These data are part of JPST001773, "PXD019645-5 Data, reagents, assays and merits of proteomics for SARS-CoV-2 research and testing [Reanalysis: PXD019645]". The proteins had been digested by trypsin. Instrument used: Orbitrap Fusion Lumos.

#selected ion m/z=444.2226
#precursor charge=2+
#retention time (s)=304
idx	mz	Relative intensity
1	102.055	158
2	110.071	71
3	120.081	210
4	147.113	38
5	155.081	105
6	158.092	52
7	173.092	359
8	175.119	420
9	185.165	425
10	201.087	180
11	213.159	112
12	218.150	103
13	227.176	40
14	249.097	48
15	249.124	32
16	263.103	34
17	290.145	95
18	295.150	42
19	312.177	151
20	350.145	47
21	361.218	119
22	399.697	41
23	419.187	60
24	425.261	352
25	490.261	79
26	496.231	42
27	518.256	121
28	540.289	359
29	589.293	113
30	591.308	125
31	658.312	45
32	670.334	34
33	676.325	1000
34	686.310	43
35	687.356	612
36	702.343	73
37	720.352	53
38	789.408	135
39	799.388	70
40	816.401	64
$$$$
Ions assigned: 102.06: imm(E), 110.07: imm(H), 120.08: imm(F), 158.09: y1-NH3, 173.09: a2, 175.12: y1, 201.09: b2, 263.10: internal FD, 295.15: y2-NH3, 312.18: y2, 399.70: y6-H2O++, 425.26: y3, 540.29: y4, 670.33: y5-NH3, 687.36: y5, 816.40: y6
Rank 1: AEFDIHR
Reliability: near certain
Not ruled out: -
Modifications: none
Theoretical neutral mass: 886.4297 Da
Error: +1.0 ppm
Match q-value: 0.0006
Neutral mass: 886.431 Da
Apparently also in the isolation window: QHTFVETESVR (3+), giving 361.22: y3, 490.26: y4, 591.31: y5, 720.35: y6